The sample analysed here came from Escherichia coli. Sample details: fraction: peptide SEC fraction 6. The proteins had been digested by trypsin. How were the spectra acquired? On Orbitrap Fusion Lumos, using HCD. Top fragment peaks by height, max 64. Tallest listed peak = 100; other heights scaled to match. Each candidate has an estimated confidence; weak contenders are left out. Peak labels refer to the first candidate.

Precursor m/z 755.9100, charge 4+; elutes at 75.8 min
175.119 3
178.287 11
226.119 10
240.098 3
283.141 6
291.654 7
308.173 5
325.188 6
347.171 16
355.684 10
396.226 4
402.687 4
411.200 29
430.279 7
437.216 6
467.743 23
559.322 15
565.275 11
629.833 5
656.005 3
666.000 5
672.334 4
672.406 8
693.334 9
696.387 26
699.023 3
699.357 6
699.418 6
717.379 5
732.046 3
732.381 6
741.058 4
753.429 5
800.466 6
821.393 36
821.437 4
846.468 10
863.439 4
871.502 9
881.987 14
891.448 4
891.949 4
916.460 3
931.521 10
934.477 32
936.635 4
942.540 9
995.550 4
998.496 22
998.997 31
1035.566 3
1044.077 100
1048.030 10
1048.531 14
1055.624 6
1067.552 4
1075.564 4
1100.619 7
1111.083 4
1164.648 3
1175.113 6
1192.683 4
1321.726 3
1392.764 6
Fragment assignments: 175.12 = y1, 430.28 = y4, 559.32 = y5, 672.41 = y6, 800.47 = y7, 871.50 = y8, 942.54 = y9, 1055.62 = y10, 1192.68 = y11, 1321.73 = y12, 1392.76 = y13, 753.43 = y14^2, 846.47 = y15^2, 881.99 = y16^2, 931.52 = y17^2, 995.55 = y18^2, 1044.08 = y19^2, 696.39 = y19^3, 1100.62 = y20^2, 1164.65 = y21^2, 308.17 = b3, 437.22 = b4, 565.28 = b5, 283.14 = b5^2, 693.33 = b6, 347.17 = b6^2, 821.39 = b7, 411.20 = b7^2, 934.48 = b8, 467.74 = b8^2, 629.83 = b11^2, 656.01 = b17^3, 1075.56 = b19^2, 717.38 = b19^3, 1111.08 = b20^2, 741.06 = b20^3, 1175.11 = b21^2, 821.44 = b22^3, 1035.57 = y19-NH3^2, 402.69 = b7-NH3^2, 916.46 = b8-H2O, 226.12 = internal PQ, 325.19 = internal PQV, 396.23 = internal PQVA
Matches: {"HAVEQQQLPQVAWLAEHLAAQLEAIAR": "near certain"}
Modifications: none
Molecular formula: C135H214N40O39
Calculated monoisotopic mass: 3019.5992 Da
Error: +3.9 ppm
Matched intensity: 75%
Bonds covered: 22 of 26
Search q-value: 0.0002
Protein match: Replication restart protein PriC (priC, P23862)
Measured neutral mass: 3019.611 Da
Residues the ladder does not order: H1-V3, A24-A26